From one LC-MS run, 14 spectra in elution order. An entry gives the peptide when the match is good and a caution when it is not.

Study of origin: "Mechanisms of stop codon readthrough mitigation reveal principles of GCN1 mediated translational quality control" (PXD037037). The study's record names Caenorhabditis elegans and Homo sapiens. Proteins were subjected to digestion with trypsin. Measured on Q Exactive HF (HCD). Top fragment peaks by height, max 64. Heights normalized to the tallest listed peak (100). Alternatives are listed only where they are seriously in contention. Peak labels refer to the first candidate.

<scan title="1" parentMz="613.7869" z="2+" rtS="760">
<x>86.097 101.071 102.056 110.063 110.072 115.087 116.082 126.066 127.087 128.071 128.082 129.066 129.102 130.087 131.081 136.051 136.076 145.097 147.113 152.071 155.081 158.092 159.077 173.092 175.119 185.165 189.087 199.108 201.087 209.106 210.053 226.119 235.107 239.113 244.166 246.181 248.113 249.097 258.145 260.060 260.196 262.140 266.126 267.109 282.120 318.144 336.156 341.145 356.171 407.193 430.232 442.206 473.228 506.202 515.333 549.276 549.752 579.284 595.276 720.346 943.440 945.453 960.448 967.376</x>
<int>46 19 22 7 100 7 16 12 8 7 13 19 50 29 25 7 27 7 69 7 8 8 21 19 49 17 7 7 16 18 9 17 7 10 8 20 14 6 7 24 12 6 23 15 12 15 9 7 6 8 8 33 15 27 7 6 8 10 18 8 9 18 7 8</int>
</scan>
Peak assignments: y1+ +K = 147.113, y2+ +V = 246.181, y6+ = 720.346, y8+ +PQ = 945.453, y8++ = 473.228, y9++ +H(+15.99) = 549.752, b2+ +GA = 129.066, b3+ +H(+15.99) = 282.120, y1-H2O+ = 129.102, y1-NH3+ = 130.087, a2+ = 101.071, int. PQD = 341.145, imm E = 102.056, imm H = 110.072
Rank 1: GAH(+15.99)PQDTEEVK (confidence 35%); alternatively GAHP(+15.99)QDTEEVK (confidence 25%); alternatively another sequence or form (confidence 40%)
The peaks do not settle the modification site.
Measured neutral mass: 1225.559 Da

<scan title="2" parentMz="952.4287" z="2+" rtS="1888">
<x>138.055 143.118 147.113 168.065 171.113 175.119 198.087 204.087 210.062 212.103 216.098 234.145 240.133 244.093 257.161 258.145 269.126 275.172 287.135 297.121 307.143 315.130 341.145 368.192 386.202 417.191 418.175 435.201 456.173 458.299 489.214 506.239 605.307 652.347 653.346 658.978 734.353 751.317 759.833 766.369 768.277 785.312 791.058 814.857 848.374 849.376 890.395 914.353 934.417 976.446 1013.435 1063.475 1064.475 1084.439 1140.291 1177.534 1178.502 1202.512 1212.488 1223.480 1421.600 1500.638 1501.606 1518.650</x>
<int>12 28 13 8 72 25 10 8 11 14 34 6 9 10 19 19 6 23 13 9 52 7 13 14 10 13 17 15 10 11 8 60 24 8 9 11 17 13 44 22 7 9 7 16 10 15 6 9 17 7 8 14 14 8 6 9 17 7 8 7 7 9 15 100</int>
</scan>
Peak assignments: y1+ +K = 147.113, y2+ +C(+57.02) = 307.143, y3+ +Q = 435.201, y4+ +A = 506.239, y5+ +V = 605.307, y6+ +E = 734.353, y7+ +N(+0.98) = 849.376, y9+ +SQ = 1064.475, y10+ +N = 1178.502, y12+ +NE = 1421.600, y13+ +P = 1518.650, y13++ = 759.833, b2+ +VA = 171.113, b3+ +S = 258.145, b4+ +Q = 386.202, y3-H2O+ = 417.191, y3-NH3+ = 418.175, y13-H2O+ = 1500.638, y13-NH3++ = 751.317, y14-H2O++ = 814.857, b3-H2O+ = 240.133, b4-H2O+ = 368.192, a2+ = 143.118, int. SQ-H2O = 198.087, int. PN = 212.103, int. SQ = 216.098, int. NE = 244.093, int. ASQ-H2O = 269.126, int. ASQ = 287.135, int. PNE = 341.145
Rank 1: VASQPNENSQN(+0.98)EVAQC(+57.02)K (confidence 45%); alternatively VASQPNEN(+0.98)SQNEVAQC(+57.02)K (confidence 40%); alternatively VASQPN(+0.98)ENSQNEVAQC(+57.02)K (confidence 10%)
The peaks do not settle the modification site.
Measured neutral mass: 1902.843 Da

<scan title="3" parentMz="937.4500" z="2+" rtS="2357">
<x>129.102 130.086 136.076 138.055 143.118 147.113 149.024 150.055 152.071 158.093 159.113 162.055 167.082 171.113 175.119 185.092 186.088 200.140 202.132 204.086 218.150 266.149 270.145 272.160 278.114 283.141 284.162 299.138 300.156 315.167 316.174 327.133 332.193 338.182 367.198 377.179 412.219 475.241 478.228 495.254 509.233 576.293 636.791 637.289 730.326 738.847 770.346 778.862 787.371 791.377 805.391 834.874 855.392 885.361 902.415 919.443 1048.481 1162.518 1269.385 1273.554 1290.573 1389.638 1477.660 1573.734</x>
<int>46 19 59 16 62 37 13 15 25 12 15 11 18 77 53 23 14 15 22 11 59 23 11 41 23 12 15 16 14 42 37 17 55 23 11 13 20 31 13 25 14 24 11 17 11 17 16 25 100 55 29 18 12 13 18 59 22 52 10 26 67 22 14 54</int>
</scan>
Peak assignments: y1+ +R = 175.119, y2+ +Y = 338.182, y3+ +H = 475.241, y4+ +T = 576.293, y6+ +SQ = 791.377, y7+ +Q = 919.443, y8+ +E = 1048.481, y9+ +N = 1162.518, y10+ +Q = 1290.573, y11+ +V = 1389.638, y12++ +S = 738.847, y13+ +P = 1573.734, y13++ = 787.371, b2+ +AV = 171.113, b3+ +E = 300.156, y1-NH3+ = 158.093, y7-NH3+ = 902.415, y10-NH3+ = 1273.554, y10-H2O++ = 636.791, y10-NH3++ = 637.289, y12-NH3++ = 730.326, y13-NH3++ = 778.862, a2+ = 143.118, a3+ = 272.160, int. PS-H2O = 167.082, int. PS = 185.092, int. PSV-H2O = 266.149, int. PSV = 284.162, int. SVQ = 315.167, int. PSVQ = 412.219, imm Y = 136.076
Rank 1: AVEPSVQNEQSQTHYR as its M+1 isotope (confidence 99%)
Bonds covered: 13 of 15
Protein's organism: Caenorhabditis elegans
Measured neutral mass: 1872.885 Da (M+1 peak)
Order taken from the database: A1-V2, S11-Q12

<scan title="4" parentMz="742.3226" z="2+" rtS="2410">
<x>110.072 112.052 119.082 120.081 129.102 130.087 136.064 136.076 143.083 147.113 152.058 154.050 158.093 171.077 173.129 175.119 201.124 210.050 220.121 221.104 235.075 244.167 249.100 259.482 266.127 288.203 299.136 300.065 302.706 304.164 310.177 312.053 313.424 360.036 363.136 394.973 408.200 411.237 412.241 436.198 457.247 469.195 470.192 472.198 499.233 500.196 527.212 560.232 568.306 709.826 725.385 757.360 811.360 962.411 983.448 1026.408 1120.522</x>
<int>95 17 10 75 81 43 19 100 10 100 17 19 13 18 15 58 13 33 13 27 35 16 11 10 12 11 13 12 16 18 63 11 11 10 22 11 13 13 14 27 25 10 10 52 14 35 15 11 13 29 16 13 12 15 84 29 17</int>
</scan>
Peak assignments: y1+ +K = 147.113, y2+ +Y = 310.177, y3+ +F = 457.247, y6+ +AND = 757.360, y8+ +PE = 983.448, y9+ +H = 1120.522, b2+ +SM(+15.99) = 235.075, b3+ +Q = 363.136, b4+ +H = 500.196, b9+ = 1026.408, y1-H2O+ = 129.102, y1-NH3+ = 130.087, b2-CH4SO+ = 171.077, b3-CH4SO+ = 299.136, b4-CH4SO+ = 436.198, a4+ = 472.198, p-CH4SO++ = 709.826, int. QH = 266.127, int. PEAND = 527.212, imm H = 110.072, imm F = 120.081, imm Y = 136.076
Rank 1: SM(+15.99)QHPEANDFYK as its M+1 isotope (confidence 99%)
Bonds covered: 7 of 11
Measured neutral mass: 1482.631 Da (M+1 peak)
Order taken from the database: S1-M2, P5-E6, A7-D9

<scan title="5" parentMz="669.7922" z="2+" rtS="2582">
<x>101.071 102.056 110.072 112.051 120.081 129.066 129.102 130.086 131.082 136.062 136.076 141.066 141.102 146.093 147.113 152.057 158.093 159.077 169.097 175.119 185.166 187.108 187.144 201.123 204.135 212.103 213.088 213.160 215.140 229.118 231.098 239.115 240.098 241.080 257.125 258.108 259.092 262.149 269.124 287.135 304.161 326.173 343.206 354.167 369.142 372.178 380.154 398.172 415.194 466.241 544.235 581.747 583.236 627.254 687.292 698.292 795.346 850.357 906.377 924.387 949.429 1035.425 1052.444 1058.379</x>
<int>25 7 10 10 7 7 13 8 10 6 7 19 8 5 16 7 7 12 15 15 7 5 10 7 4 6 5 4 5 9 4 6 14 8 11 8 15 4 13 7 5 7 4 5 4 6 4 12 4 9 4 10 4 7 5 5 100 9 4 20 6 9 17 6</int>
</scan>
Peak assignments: none made
Rank 1: unidentified
Measured neutral mass: 1337.570 Da

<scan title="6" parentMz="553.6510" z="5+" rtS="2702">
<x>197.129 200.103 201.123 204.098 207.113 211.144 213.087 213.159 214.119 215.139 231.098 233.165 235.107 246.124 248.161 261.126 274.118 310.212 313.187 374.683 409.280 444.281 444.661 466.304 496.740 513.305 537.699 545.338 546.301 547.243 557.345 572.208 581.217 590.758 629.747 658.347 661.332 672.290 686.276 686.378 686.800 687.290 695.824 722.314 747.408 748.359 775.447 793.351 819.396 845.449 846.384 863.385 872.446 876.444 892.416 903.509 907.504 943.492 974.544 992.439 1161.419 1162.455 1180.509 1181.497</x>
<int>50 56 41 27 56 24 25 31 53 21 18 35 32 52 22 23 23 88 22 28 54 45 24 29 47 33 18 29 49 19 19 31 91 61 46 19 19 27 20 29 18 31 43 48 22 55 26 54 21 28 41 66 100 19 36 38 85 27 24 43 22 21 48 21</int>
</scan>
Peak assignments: y4+ = 546.301, y5+ +D = 661.332, y6+ +S = 748.359, y6++ = 374.683, y7+ +D = 863.385, y8+ +E = 992.439, y9++ +T = 547.243, y10+ +S = 1180.509, y10++ = 590.758, y12++ +PI = 695.824, b2+ +VI = 213.159, b11++ = 687.290
Rank 1: VISWC(+57.02)NHHHSDPISTEDSDNREK as its M+1 isotope (confidence 90%)
Bonds covered: 9 of 22
Protein's organism: Caenorhabditis elegans
Measured neutral mass: 2763.219 Da (M+1 peak)
Order taken from the database: V1-I2, S3-D11, P12-I13, N20-K23

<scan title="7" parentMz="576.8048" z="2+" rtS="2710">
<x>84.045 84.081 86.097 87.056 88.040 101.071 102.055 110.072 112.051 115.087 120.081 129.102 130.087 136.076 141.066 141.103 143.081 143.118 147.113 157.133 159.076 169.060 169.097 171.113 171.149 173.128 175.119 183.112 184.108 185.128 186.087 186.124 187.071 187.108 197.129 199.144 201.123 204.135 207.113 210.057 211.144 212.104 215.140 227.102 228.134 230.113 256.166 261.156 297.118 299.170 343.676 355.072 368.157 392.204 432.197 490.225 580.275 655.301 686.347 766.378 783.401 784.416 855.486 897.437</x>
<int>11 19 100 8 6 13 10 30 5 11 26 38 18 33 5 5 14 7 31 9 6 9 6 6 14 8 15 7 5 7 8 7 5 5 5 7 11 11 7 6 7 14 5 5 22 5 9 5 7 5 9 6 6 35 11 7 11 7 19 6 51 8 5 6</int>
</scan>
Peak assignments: y1+ +K = 147.113, y2+ +G = 204.135, y5+ +NGN(+0.98) = 490.225, y7+ +PV = 686.347, y7++ = 343.676, y8+ +P = 783.401, y8++ = 392.204, y9+ +N = 897.437, b2+ +AA = 143.081, b3+ +I = 256.166, y1-H2O+ = 129.102, y1-NH3+ = 130.087, y2-H2O+ = 186.124, y2-NH3+ = 187.108, y8-NH3+ = 766.378, a2+ = 115.087, int. AI-CO = 157.133, int. NP-CO = 184.108, int. AI = 185.128, int. PV = 197.129, int. NP = 212.104, int. IN = 228.134, int. AIN = 299.170, int. PPVNGN(+0.98) = 580.275, imm K-NH3 = 84.081, imm L/I = 86.097, imm N = 87.056
Rank 1: AAINPPVNGN(+0.98)GK (confidence 65%); alternatively AAINPPVN(+0.98)GNGK (confidence 30%)
The peaks do not settle the modification site.
Protein's organism: Caenorhabditis elegans
Measured neutral mass: 1151.595 Da

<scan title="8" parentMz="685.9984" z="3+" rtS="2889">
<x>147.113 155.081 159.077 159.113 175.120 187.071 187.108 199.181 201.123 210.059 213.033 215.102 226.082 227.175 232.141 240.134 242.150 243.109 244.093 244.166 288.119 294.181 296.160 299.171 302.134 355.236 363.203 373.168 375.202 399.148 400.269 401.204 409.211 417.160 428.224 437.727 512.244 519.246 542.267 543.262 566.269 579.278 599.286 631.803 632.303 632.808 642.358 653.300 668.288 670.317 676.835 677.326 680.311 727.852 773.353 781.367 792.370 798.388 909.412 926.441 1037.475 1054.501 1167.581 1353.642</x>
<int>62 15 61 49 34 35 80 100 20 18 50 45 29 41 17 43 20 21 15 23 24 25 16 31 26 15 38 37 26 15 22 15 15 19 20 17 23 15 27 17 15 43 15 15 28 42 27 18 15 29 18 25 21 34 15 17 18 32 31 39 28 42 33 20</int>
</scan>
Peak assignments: y1+ +K = 147.113, y4+ +SGH = 428.224, y5+ +N = 542.267, y6+ +Q = 670.317, y7+ +Q = 798.388, y8+ +Q = 926.441, y9+ +Q = 1054.501, y10+ +I = 1167.581, y12+ +GE = 1353.642, y12++ = 677.326, y13++ +T = 727.852, y14++ +E = 792.370, b2+ +AS = 159.077, b4+ +VD = 373.168, y6-NH3+ = 653.300, y8-NH3+ = 909.412, y9-NH3+ = 1037.475, y9-NH3++ = 519.246, b3-H2O+ = 240.134, int. ETG = 288.119, int. SVD = 302.134, int. SVDV = 401.204, int. ETGE = 417.160
Rank 1: ASVDVETGEIQQQQNSGHK as its M+1 isotope (confidence 99%)
Bonds covered: 13 of 18
Protein's organism: Caenorhabditis elegans
Measured neutral mass: 2054.973 Da (M+1 peak)
Order taken from the database: A1-S2, V3-D4, G8-E9, S16-H18

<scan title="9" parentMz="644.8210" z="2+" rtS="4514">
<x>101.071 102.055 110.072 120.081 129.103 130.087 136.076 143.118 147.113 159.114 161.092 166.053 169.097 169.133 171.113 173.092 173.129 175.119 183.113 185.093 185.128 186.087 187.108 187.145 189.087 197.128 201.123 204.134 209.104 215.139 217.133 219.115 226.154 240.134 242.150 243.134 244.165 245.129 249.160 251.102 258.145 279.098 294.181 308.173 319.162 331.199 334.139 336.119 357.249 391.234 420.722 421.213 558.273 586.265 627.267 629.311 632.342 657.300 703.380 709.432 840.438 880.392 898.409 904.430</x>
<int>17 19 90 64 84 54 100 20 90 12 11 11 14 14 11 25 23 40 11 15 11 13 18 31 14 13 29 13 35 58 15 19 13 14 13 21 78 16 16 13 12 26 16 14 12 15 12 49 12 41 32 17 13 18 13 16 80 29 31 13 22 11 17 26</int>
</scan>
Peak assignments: y1+ +K = 147.113, y2+ +F = 294.181, y3+ +P = 391.234, y6+ +PGS = 632.342, y7+ +A = 703.380, y8+ +H = 840.438, y8++ = 420.722, b2+ +YN(+0.98) = 279.098, b3+ +G = 336.119, b5+ +IH = 586.265, b6+ +A = 657.300, b9+ +PGS = 898.409, y1-H2O+ = 129.103, y1-NH3+ = 130.087, b9-H2O+ = 880.392, a2+ = 251.102, int. GI-CO = 143.118, int. AP = 169.097, int. GI = 171.113, int. SP = 185.093, int. HA = 209.104, int. PF-CO = 217.133, int. PF = 245.129, int. GIH = 308.173, imm H = 110.072, imm F = 120.081, imm Y = 136.076
Rank 1: YN(+0.98)GIHAPGSPFK (confidence 99%)
Mass error: +2.1 ppm
Bonds covered: 8 of 11
Protein's organism: Caenorhabditis elegans
Measured neutral mass: 1287.627 Da
Order taken from the database: Y1-N2, P7-S9

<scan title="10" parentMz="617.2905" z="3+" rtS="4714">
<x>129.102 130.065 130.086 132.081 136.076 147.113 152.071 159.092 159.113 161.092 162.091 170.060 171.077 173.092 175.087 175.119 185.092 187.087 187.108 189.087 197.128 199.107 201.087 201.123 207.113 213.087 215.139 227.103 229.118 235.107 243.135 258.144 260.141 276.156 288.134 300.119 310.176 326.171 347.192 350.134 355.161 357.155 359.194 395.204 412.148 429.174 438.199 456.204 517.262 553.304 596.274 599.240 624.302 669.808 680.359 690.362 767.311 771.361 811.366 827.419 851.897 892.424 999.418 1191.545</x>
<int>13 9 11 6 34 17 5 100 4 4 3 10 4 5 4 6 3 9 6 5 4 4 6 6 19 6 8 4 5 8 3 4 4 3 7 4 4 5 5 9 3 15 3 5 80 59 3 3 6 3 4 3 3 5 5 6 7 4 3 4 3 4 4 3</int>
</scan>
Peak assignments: y1+ +K = 147.113, y2+ +Y = 310.176, y6+ = 811.366, y14++ = 851.897, b2+ +FS = 235.107, b3+ +D = 350.134, b6+ +ALR = 690.362, b7+ +H = 827.419, b12++ = 669.808, y1-H2O+ = 129.102, y1-NH3+ = 130.086, a2+ = 207.113, int. PDS = 300.119, imm Y = 136.076, imm W = 159.092
Rank 1: FSDALRHPDSPDW(+15.99)YK (confidence 70%); alternatively another sequence or form (confidence 30%)
Measured neutral mass: 1848.850 Da

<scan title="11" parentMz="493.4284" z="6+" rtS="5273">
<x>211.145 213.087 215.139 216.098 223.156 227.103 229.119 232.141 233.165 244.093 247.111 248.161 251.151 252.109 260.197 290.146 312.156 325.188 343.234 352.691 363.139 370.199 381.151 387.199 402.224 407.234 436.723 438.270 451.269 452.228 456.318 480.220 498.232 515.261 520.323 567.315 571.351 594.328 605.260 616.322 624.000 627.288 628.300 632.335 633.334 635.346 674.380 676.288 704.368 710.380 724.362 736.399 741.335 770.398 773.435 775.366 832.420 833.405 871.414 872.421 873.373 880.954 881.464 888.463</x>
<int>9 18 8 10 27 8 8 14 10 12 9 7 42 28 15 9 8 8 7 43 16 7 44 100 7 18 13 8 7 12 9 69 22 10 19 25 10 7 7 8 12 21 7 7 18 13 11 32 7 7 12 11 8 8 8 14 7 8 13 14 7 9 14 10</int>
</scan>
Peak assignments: y2+ +DR = 290.146, y3+ +P = 387.199, y4+ +Q = 515.261, b2+ +HL = 251.151, b5+ +HID = 616.322, b15++ = 880.954, b16+++ +H = 633.334, y4-NH3+ = 498.232, b3-H2O+ = 370.199, a2+ = 223.156, int. ASG = 216.098, int. VHIT = 451.269
Rank 1: HLHIDKPDTLQPEHVHITASGLQPDR as its M+1 isotope (confidence 60%); alternatively another sequence or form (confidence 40%)
Measured neutral mass: 2954.527 Da (M+1 peak)

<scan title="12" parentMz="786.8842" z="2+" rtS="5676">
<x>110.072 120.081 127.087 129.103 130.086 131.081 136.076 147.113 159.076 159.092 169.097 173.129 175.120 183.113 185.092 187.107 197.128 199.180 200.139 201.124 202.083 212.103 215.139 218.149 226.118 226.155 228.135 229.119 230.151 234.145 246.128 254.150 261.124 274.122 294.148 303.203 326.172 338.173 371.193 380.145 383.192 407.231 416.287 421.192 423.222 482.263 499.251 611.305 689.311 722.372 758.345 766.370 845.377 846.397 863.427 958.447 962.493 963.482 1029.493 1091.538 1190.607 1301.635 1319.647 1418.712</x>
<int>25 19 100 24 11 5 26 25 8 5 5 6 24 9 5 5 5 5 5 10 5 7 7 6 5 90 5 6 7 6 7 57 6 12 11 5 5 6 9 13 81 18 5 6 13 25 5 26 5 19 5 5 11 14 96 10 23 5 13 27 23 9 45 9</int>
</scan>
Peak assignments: y1+ +K = 147.113, y3+ +P(+15.99)Y = 423.222, y6+ +GYD = 758.345, y7+ +S = 845.377, y8+ +I = 958.447, y9+ +A = 1029.493, b2+ +AS = 159.076, y1-H2O+ = 129.103, y1-NH3+ = 130.086, b3-H2O+ = 212.103, a2+ = 131.081, imm Y = 136.076
Rank 1: ASASNLAISGYDP(+15.99)YK (confidence 30%); alternatively another sequence or form (confidence 70%)
Measured neutral mass: 1571.754 Da

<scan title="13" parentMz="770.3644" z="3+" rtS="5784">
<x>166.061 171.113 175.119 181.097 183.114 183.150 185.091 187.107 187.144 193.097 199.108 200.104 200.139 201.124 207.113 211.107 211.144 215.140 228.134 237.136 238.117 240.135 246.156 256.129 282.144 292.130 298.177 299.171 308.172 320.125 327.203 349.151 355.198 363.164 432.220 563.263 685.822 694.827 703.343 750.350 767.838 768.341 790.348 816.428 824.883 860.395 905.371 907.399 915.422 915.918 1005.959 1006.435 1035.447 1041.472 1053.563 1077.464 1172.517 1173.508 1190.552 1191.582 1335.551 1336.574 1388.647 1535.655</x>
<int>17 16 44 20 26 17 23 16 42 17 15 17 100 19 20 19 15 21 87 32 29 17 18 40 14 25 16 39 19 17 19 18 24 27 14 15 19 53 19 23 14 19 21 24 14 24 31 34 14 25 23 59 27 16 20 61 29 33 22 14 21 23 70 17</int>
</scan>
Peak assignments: y1+ +R = 175.119, y2+ +A = 246.156, y4+ +GE = 432.220, y8+ = 907.399, y9+ +Q = 1035.447, y10+ +H = 1172.517, y11+ +Y = 1335.551, y13+ +AQ(+0.98) = 1535.655, y13++ = 768.341, y14++ +L = 824.883, y15++ +A = 860.395, y17++ +YQ = 1005.959, y18++ +A = 1041.472, b2+ +NL = 228.134, b3+ +A = 299.171, y16-H2O++ = 915.422, y16-NH3++ = 915.918, b2-NH3+ = 211.107, b3-NH3+ = 282.144, a2+ = 200.139, int. AYQ = 363.164
Rank 1: NLAYQALAQ(+0.98)YHQSEVC(+57.02)GEAR (confidence 80%); alternatively NLAYQALAQYHQ(+0.98)SEVC(+57.02)GEAR (confidence 10%)
The peaks do not settle the modification site.
Protein's organism: Caenorhabditis elegans
Measured neutral mass: 2308.071 Da

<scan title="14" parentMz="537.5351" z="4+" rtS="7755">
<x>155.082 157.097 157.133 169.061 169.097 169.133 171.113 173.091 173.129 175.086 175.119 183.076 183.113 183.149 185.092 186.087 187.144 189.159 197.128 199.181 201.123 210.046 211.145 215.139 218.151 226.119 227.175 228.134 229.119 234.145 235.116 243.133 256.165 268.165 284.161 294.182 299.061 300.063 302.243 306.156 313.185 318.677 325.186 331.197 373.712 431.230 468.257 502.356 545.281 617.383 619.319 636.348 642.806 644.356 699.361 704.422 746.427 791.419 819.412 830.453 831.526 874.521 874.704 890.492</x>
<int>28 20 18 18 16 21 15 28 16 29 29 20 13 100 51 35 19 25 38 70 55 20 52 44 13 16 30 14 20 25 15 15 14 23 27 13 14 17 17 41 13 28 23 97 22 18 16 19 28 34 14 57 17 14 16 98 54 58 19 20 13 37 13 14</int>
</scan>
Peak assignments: y2+ +SK = 234.145, y3+ +P = 331.197, y4+ +H = 468.257, y6+ +PA = 636.348, y6++ = 318.677, y11++ = 619.319, y15++ = 819.412, b2+ +LP = 211.145, y3-H2O+ = 313.185, y3-H2O++ = 157.097, y4-NH3++ = 226.119, a2+ = 183.149, int. PLG = 268.165, int. PAH = 306.156
Rank 1: LPLGQATIDHFM(+15.99)GLPAHPSK as its M+1 isotope (confidence 85%); alternatively LPLGQATIDH(+15.99)FMGLPAHPSK as its M+1 isotope (confidence 5%)
The peaks do not settle the modification site.
Bonds covered: 7 of 19
Protein's organism: Caenorhabditis elegans
Measured neutral mass: 2146.111 Da (M+1 peak)
Order taken from the database: L1-P2, L3-Q5, A6-D9, H10-L14, P15-A16, S19-K20